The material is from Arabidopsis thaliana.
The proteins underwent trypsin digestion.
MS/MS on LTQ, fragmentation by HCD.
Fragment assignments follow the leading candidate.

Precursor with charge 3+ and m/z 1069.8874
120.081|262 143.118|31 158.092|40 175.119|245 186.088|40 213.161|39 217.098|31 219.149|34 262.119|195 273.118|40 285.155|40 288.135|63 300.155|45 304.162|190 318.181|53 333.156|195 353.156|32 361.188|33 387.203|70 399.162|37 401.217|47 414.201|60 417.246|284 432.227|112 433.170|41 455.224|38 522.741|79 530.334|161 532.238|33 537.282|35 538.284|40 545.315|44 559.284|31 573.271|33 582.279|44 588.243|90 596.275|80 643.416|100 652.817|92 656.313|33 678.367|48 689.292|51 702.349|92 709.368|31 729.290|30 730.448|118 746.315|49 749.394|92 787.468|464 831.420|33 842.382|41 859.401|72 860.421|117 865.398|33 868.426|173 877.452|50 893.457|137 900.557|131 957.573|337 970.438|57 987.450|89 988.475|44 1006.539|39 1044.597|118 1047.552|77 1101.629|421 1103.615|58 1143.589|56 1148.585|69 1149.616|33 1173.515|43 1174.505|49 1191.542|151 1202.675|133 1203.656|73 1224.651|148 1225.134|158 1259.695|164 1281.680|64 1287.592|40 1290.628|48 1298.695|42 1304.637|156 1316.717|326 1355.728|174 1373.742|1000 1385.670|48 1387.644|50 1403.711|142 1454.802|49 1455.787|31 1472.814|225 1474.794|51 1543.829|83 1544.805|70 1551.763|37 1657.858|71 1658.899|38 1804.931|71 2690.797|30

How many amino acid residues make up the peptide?
Peptide length = 32 residues.

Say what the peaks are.
175.119 y1, 304.162 y2, 417.246 y3, 530.334 y4, 643.416 y5, 730.448 y6, 787.468 y7, 900.557 y8, 957.573 y9, 1044.597 y10, 1101.629 y11, 1202.675 y12, 1259.695 y13, 1316.717 y14, 1373.742 y15, 1472.814 y16, 1543.829 y17, 300.155 b3, 414.201 b4, 588.243 b5, 689.292 b6, 746.315 b7, 859.401 b8, 987.450 b9, 1191.542 b11, 1304.637 b12, 1403.711 b13, 158.092 y1-NH3, 1298.695 y14-H2O, 1355.728 y15-H2O, 678.367 y15-H2O++, 1454.802 y16-H2O, 1455.787 y16-NH3, 729.290 b7-NH3, 842.382 b8-NH3, 970.438 b9-NH3, 1174.505 b11-NH3, 1287.592 b12-NH3, 1385.670 b13-H2O, 186.088 internal-QG, 213.161 internal-LV, 262.119 internal-FN, 273.118 internal-GGGT, 285.155 internal-NAV, 318.181 internal-GFL, 333.156 internal-QGF, 361.188 internal-VFN, 432.227 internal-VFNA, 120.081 imm F

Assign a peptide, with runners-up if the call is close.
LADNC[Propionamide]TGLQGFLVFNAVGGGTGSGLGSLLLER
Probability correct: 90%
Competing matches: none found

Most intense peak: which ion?
m/z: 1373.742 | Ion: y15 | Description: the last 15 residues (GGGTGSGLGSLLLER), charge 1+

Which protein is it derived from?
Tubulin alpha-2 chain (TUBA2, B9DGT7), residues 125 to 156; it is shared, with other genes numbering 7.